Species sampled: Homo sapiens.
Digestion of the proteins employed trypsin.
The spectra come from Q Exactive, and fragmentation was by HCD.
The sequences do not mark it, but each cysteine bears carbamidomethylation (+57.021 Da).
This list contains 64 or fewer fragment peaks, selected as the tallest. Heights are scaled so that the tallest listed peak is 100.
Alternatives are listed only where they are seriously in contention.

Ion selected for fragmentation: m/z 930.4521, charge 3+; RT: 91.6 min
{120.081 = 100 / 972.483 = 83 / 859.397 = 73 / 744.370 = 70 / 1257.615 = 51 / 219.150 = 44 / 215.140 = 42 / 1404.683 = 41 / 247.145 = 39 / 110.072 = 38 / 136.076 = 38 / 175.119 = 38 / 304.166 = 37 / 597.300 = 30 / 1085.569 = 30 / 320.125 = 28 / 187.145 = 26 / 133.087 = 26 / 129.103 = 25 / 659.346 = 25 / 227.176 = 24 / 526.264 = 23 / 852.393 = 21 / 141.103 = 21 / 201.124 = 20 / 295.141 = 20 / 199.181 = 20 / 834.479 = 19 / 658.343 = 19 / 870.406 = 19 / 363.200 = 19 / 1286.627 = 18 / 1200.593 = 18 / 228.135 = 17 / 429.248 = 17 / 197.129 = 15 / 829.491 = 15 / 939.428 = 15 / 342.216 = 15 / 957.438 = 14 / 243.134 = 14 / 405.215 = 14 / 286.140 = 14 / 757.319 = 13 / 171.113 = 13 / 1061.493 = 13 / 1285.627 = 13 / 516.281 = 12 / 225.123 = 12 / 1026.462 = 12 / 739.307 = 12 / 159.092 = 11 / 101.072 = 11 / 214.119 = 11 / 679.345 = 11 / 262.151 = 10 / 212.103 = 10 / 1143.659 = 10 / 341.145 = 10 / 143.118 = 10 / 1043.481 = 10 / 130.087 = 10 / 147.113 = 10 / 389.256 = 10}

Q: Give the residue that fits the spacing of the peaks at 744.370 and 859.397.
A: Peak-to-peak difference 115.027; matches aspartate (D), residue mass 115.027.

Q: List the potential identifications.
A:
- ELEM[Oxidation]HTISSK[GG]VFGDILDFAYTSR, probability 99%

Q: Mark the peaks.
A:
H immonium	110.07
F immonium	120.08
Y immonium	136.08
y1	175.12
internal IL-28	199.18
internal IS	201.12
a2	215.14
internal VF-28	219.15
b2-18	225.12
internal IL	227.18
b2	243.13
internal VF	247.15
y2	262.15
internal GDI	286.14
internal VFG	304.17
internal FGD	320.13
internal K[GG]V	342.22
y3	363.20
internal SK[GG]V	429.25
internal SSK[GG]V	516.28
y4	526.26
y5	597.30
b6-18	739.31
y6	744.37
b6	757.32
b7-18	852.39
y7	859.40
b7	870.41
b8-18	939.43
b8	957.44
y8	972.48
b9-18	1026.46
y9	1085.57
y10	1200.59
y11	1257.62
y12	1404.68

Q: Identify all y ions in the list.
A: y1, y2, y3, y4, y5, y6, y7, y8, y9, y10, y11 and y12.

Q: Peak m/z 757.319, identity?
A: m/z 757.319 = b6; the first 6 residues (ELEMHT), charge 1+.

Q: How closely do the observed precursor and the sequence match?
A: Calculated m/z: 930.4532; error: -1.2 ppm.

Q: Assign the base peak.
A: At m/z 120.081: F immonium, corresponding to the immonium ion of phenylalanine.